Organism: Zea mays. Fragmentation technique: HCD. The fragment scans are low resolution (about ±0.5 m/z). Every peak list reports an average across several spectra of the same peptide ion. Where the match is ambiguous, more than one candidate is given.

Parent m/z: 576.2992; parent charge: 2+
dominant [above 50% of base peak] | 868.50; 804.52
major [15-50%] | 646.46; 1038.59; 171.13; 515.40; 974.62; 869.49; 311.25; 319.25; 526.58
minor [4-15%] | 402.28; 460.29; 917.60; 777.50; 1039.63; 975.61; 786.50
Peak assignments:
- 171.13: b2
- 319.25: y3
- 868.50: y8
- 869.49: y8 M+1
- 1038.59: y10
- 1039.63: y10 M+1
ID: LGLSAM[+15.9949]IMGSR 0.60 / LGLSAMIM[+15.9949]GSR 0.30